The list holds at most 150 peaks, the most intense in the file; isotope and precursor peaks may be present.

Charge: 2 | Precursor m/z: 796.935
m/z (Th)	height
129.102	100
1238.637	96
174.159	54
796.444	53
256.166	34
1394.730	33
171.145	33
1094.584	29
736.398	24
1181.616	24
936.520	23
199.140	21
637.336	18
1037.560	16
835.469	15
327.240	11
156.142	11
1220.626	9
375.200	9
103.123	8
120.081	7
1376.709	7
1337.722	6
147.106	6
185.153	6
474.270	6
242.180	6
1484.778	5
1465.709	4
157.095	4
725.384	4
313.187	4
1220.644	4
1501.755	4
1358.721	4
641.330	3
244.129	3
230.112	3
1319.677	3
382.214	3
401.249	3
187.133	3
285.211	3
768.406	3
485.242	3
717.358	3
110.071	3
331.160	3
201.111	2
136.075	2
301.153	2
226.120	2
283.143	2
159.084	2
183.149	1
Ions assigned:
129.102 → int. VG-CO
1238.637 → y12
256.166 → b3
1394.730 → y14
1094.584 → y10
736.398 → y6
1181.616 → y11
936.520 → y8
637.336 → y5
1037.560 → y9
835.469 → y7
1220.626 → y12-H2O
375.200 → y3
1376.709 → y14-H2O
1337.722 → y13
474.270 → y4
157.095 → int. VG
313.187 → int. VGVG
244.129 → int. VGS
136.075 → imm. Y
301.153 → int. GVGS
226.120 → int. VGS-H2O
Top hit: VVGVGSGTTVVYVAER - 99%
PTMs: none
Calculated mass: 1591.8570 Da
Backbone bonds with an ion: 12 of 15

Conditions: Proteins were cut into peptides with trypsin.